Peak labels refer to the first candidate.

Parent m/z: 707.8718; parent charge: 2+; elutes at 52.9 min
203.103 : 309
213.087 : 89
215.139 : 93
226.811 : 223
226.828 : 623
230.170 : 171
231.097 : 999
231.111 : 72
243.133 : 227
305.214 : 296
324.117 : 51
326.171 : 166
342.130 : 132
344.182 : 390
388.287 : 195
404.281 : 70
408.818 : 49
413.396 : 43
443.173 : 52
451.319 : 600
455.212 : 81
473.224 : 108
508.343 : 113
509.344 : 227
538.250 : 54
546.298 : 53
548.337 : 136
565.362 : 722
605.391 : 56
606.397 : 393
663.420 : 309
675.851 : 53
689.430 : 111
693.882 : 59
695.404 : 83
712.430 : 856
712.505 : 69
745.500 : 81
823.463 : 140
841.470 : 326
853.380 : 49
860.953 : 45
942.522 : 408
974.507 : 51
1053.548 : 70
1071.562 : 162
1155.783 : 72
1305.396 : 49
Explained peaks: 203.103 [a2+], 213.087 [b2-H2O+], 215.139 [int EL-CO], 231.097 [b2+], 243.133 [int EL], 305.214 [cleaved tag], 326.171 [b3-H2O+], 344.182 [b3+], 451.319 [y1+], 455.212 [b4-H2O+], 473.224 [b4+], 548.337 [y2-NH3+], 565.362 [y2+], 695.404 [y3-NH3+], 712.430 [y3+], 823.463 [y4-H2O+], 841.470 [y4+], 942.522 [y5+], 1053.548 [y6-H2O+], 1071.562 [y6+]
Best candidate: TELETEFNK[+304.2071], 0.99
Modifications: a TMTpro tag on K9
Formula: C56[13C]7H100N12[15N]2O22
Calculated monoisotopic mass: 1413.7312 Da
Explained intensity: 64%
Source protein: OmpH protein (ompH, Q6MMX8)
Protein positions: 43-51
Organism: Bdellovibrio bacteriovorus
Measured neutral mass: 1413.729 Da

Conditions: Digest: trypsin. Which instrument? Orbitrap Fusion Lumos.